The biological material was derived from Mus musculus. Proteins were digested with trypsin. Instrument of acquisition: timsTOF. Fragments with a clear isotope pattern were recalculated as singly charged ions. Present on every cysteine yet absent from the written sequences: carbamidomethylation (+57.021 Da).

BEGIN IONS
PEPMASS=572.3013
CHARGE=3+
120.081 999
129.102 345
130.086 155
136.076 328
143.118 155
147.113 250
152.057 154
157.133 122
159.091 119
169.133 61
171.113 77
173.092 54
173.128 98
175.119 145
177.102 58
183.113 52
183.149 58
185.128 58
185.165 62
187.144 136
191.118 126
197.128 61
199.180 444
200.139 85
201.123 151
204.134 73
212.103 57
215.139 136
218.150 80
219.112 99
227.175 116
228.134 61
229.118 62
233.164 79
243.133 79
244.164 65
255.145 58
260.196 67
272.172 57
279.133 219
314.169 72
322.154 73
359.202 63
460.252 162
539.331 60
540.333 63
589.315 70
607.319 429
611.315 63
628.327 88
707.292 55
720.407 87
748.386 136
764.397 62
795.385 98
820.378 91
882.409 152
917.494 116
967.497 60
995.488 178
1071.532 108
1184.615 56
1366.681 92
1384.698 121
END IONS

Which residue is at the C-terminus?
Arginine, symbol R.

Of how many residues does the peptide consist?
Number of residues: 16.

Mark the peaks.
{"175.119": "y1", "272.172": "y2", "359.202": "y3", "460.252": "y4", "607.319": "y5", "720.407": "y6", "201.123": "b2", "882.409": "b9", "995.488": "b10", "628.327": "b12^2+", "255.145": "y2-17", "589.315": "y5-18", "183.113": "b2-18", "173.128": "a2", "967.497": "a10", "228.134": "int. GGL", "120.081": "immonium F"}

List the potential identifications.
LSHPEGFGGLIFTSPR (confidence 0.99)

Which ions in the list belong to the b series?
b2, b9, b10 and b12.

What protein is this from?
Uroporphyrinogen-III synthase (Uros, P51163), residues 50 to 65.

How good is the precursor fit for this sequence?
-1.0 ppm, based on a calculated m/z of 572.3019.